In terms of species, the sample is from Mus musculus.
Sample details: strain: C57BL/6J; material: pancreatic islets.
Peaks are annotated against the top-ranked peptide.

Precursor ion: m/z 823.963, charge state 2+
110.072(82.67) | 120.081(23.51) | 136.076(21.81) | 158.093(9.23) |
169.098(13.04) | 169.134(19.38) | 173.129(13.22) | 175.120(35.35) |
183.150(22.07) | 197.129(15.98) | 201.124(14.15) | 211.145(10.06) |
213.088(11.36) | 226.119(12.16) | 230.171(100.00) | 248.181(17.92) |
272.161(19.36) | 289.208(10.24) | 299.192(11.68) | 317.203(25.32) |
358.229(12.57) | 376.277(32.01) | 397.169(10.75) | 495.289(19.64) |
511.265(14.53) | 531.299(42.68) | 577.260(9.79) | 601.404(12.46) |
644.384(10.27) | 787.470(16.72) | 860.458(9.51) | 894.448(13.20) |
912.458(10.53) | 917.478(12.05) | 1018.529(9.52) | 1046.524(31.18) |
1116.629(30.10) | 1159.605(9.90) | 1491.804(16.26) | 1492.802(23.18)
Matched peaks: 175.12 y1 +R | 601.40 y5 | 787.47 y7 +GE | 1116.63 y10 +LSE | 317.20 b1 +(+229.16)-S | 531.30 b3 +VN(+0.98) | 644.38 b4 +L | 860.46 b6 +SE | 917.48 b7 +G | 1046.52 b8 +E | 1159.61 b9 +L | 158.09 y1-NH3 | 289.21 a1 | 1018.53 a8 | 230.17 whole tag
Top candidate: (+229.16)-SVN(+0.98)LSEGELLSIR (99%)
Modified residues: a TMT 6/10/11-plex tag on the N-terminus and deamidation on N3; Molecular formula: C68[13C]4H124N17[15N]O25; Theoretical neutral mass: 1645.9090 Da; Explained intensity: 44%; Source protein: Seizure 6-like protein (Sez6l, Q6P1D5); Protein positions: 266-278; Order not shown by the fragments: V2-N3, S5-E6, L10-I12